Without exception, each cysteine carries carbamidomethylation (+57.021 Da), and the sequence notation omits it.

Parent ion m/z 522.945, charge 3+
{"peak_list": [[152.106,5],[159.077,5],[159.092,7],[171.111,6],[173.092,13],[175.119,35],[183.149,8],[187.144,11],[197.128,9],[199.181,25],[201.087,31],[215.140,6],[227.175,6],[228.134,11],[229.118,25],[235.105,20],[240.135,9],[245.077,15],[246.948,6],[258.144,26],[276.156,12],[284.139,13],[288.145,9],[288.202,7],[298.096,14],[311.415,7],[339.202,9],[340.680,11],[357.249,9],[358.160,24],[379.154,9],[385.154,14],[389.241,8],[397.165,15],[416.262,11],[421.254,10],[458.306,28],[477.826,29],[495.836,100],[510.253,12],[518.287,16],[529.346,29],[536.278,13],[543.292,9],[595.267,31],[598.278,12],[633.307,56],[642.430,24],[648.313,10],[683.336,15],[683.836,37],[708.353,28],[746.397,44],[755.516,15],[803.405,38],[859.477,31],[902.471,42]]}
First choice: TPHCVLLLDEIEK [99%]
Mods: only the fixed ones; Monoisotopic mass: 1565.8123 Da; Cleavages seen: 7 of 12; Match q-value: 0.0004; Protein match: ATP-binding protease component ClpA (clpA, Q9I0L8); Protein positions: 561-573; Taxon: Pseudomonas aeruginosa; Precursor neutral mass: 1565.813 Da; Order taken from the database: T1-V5, E12-K13
Assignments:
m/z 276.156: y2
m/z 389.241: y3
m/z 518.287: y4
m/z 633.307: y5
m/z 746.397: y6
m/z 859.477: y7
m/z 595.267: b5
m/z 708.353: b6
m/z 258.144: y2-H2O
m/z 171.111: a2
m/z 358.160: int. LDE
m/z 397.165: int. HCV
m/z 510.253: int. HCVL

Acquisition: Source organism: Pseudomonas aeruginosa PAO1. Experimental condition: material: cells; medium: M9 minimal medium; time: 16 h (mid-log phase). Digest: trypsin. Data acquired on Q Exactive.